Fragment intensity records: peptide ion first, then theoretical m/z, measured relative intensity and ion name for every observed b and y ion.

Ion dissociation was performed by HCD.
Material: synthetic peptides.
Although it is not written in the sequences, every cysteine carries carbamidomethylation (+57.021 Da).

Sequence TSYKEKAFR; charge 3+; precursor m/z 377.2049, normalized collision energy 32
650.3621 <100> [y5]
521.3195 <59> [y4]
393.2245 <58> [y3]
389.7321 <49> [y6^2]
514.7798 <34> [y8^2]
778.4570 <34> [y6]
175.1190 <28> [y1]
471.2638 <28> [y7^2]
322.1874 <23> [y2]
189.0870 <8> [b2]
261.1634 <2> [y4^2]

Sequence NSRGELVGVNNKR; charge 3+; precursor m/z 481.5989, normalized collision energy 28
687.3896 <100> [y6]
657.3315 <91> [b6]
531.2997 <59> [y4]
344.1985 <53> [y6^2]
813.4213 <31> [b8]
544.2474 <28> [b5]
393.7327 <22> [y7^2]
756.3999 <19> [b7]
315.6877 <15> [y5^2]
630.3682 <14> [y5]
266.1535 <10> [y4^2]
329.1694 <10> [b6^2]
417.2568 <10> [y3]
786.4581 <10> [y7]
407.2143 <7> [b8^2]
175.1190 <6> [y1]
450.2747 <6> [y8^2]
378.7036 <5> [b7^2]
272.6273 <4> [b5^2]
664.8733 <4> [y12^2]
912.4897 <4> [b9]
303.2139 <3> [y2]
358.1833 <3> [b3]
543.3067 <3> [y10^2]
456.7485 <2> [b9^2]
209.1321 <1> [y3^2]
621.3573 <1> [y11^2]

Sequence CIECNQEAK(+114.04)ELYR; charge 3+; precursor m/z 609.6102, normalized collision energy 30
580.3090 <100> [y4]
893.4839 <89> [y6]
822.4468 <62> [y5]
1022.5266 <53> [y7]
451.2664 <48> [y3]
338.1823 <42> [y2]
274.1220 <35> [b2]
175.1190 <33> [y1]
403.1646 <33> [b3]
777.3543 <24> [y11^2]
712.8330 <17> [y10^2]
1150.5851 <15> [y8]
447.2456 <14> [y6^2]
411.7271 <11> [y5^2]
1264.6281 <11> [y9]
805.2968 <9> [b6]
563.1953 <8> [b4]
632.8177 <8> [y9^2]
677.2382 <6> [b5]
833.8963 <6> [y12^2]

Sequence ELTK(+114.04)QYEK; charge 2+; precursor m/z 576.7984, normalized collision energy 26
910.4629 <100> [y6]
455.7351 <65> [y6^2]
567.2773 <65> [y4]
809.4152 <51> [y5]
147.1128 <47> [y1]
439.2187 <39> [y3]
512.2771 <24> [y7^2]
243.1339 <23> [b2]
276.1554 <17> [y2]
1006.4840 <11> [b7]
405.2112 <7> [y5^2]

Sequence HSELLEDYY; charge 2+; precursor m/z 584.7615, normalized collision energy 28
824.3785 <100> [b7]
182.0812 <92> [y1]
580.3090 <39> [b5]
467.2249 <30> [b4]
987.4418 <30> [b8]
345.1445 <28> [y2]
709.3515 <21> [b6]
354.1408 <9> [b3]
225.0982 <8> [b2]
355.1794 <6> [b6^2]
290.6581 <4> [b5^2]
412.6929 <2> [b7^2]
460.1714 <2> [y3]

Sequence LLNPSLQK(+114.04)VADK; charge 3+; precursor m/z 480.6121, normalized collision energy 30
550.3090 <100> [y9^2]
227.1754 <22> [b2]
674.3832 <21> [y5]
607.3304 <18> [y10^2]
432.2453 <17> [y4]
915.5258 <17> [y7]
333.1768 <15> [y3]
802.4418 <14> [y6]
1002.5579 <14> [y8]
262.1397 <12> [y2]
147.1128 <11> [y1]
341.2183 <9> [b3]
1099.6106 <8> [y9]
501.7826 <5> [y8^2]
458.2665 <3> [y7^2]
525.3031 <3> [b5]

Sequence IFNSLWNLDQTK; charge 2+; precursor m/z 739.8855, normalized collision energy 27
904.4523 <100> [y7]
1218.6113 <60> [y10]
261.1598 <48> [b2]
718.3730 <46> [y6]
1104.5684 <29> [y9]
1017.5364 <23> [y8]
491.2460 <22> [y4]
462.2347 <17> [b4]
375.2027 <15> [b3]
604.3301 <14> [y5]
248.1605 <10> [y2]
376.2191 <9> [y3]
1365.6797 <9> [y11]
147.1128 <7> [y1]
575.3188 <7> [b5]
683.3435 <7> [y11^2]
609.8093 <5> [y10^2]
761.3981 <4> [b6]
988.5251 <3> [b8]
875.4410 <2> [b7]
509.2718 <1> [y8^2]

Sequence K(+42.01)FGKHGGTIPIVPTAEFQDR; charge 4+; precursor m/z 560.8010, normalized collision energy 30
589.8376 <100> [b11^2]
482.2302 <98> [y8^2]
963.4531 <86> [y8]
484.7693 <74> [b9^2]
533.2957 <73> [b10^2]
765.3526 <47> [y6]
639.3719 <38> [b12^2]
866.4003 <35> [y7]
565.2729 <32> [y4]
968.5312 <29> [b9]
694.3155 <25> [y5]
175.1190 <14> [y1]
418.2045 <9> [y3]
318.1812 <8> [b2]
252.1380 <7> [b7^3]
428.2272 <7> [b8^2]
290.1459 <5> [y2]
855.4471 <5> [b8]
738.4221 <3> [b14^2]
1178.6681 <3> [b11]
283.1401 <1> [y4^2]
531.7643 <1> [y9^2]
1062.5215 <1> [y9]
1277.7365 <1> [b12]

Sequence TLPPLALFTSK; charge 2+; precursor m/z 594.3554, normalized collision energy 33
487.2895 <100> [y9^2]
438.7631 <19> [y8^2]
973.5717 <16> [y9]
876.5189 <15> [y8]
215.1390 <6> [b2]
666.3821 <5> [y6]
779.4662 <4> [y7]
147.1128 <2> [y1]
234.1448 <2> [y2]
482.2609 <2> [y4]
595.3450 <2> [y5]
335.1925 <1> [y3]

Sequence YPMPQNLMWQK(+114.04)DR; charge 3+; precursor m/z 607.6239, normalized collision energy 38
846.4217 <100> [y5]
660.3423 <62> [y4]
731.3181 <42> [b6]
532.2838 <40> [y3]
175.1190 <39> [y1]
977.4622 <34> [y6]
617.2752 <16> [b5]
844.4022 <16> [b7]
261.1234 <13> [b2]
290.1459 <13> [y2]
829.4005 <9> [y12^2]
1204.5891 <9> [y8]
392.1638 <7> [b3]
975.4427 <5> [b8]
715.3539 <4> [y10^2]
1090.5463 <4> [y7]
1429.7004 <3> [y10]
423.7145 <2> [y5^2]
489.2166 <2> [b4]

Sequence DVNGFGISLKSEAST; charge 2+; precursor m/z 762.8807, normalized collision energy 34
386.1670 <100> [b4]
215.1026 <92> [b2]
822.4203 <76> [y8]
622.3043 <74> [y6]
207.0975 <65> [y2]
992.5259 <57> [y10]
120.0655 <55> [y1]
329.1456 <39> [b3]
703.3409 <32> [b7]
735.3883 <27> [y7]
1196.6157 <14> [y12]
1139.5942 <12> [y11]
1118.5841 <10> [b11]
533.2354 <9> [b5]
590.2569 <9> [b6]
935.5044 <9> [y9]
1247.6266 <9> [b12]
1310.6587 <7> [y13]
278.1347 <6> [y3]
494.2093 <5> [y5]
1318.6637 <5> [b13]

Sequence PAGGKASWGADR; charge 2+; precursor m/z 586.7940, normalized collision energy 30
762.3529 <100> [y7]
538.2676 <95> [y11^2]
502.7491 <75> [y10^2]
1004.4908 <65> [y10]
175.1190 <55> [y1]
691.3158 <55> [y6]
169.0972 <35> [b2]
411.2350 <35> [b5]
1075.5280 <35> [y11]
226.1186 <25> [b3]
283.1401 <20> [b4]
418.2045 <20> [y4]
604.2838 <20> [y5]
947.4694 <20> [y9]
890.4479 <15> [y8]
998.4690 <15> [b11]
474.2383 <10> [y9^2]
482.2722 <10> [b6]

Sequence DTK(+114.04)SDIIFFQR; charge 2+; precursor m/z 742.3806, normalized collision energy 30
1025.5415 <100> [y8]
597.3143 <60> [y4]
710.3984 <46> [y5]
938.5094 <40> [y7]
459.2198 <28> [b3]
450.2459 <26> [y3]
823.4825 <26> [y6]
634.3433 <21> [y9^2]
175.1190 <13> [y1]
303.1775 <13> [y2]
774.3628 <10> [b6]
684.8671 <9> [y10^2]
546.2518 <6> [b4]
661.2787 <5> [b5]
1267.6793 <4> [y9]
1034.5153 <3> [b8]
217.0819 <2> [b2]

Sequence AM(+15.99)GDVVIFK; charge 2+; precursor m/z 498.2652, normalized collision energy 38
294.1812 <100> [y2]
147.1128 <57> [y1]
407.2653 <42> [y3]
506.3337 <19> [y4]
219.0798 <16> [b2]
777.4505 <16> [y7]
605.4021 <9> [y5]
391.1282 <5> [b4]
490.1966 <5> [b5]
276.1013 <3> [b3]
720.4291 <3> [y6]
589.2650 <2> [b6]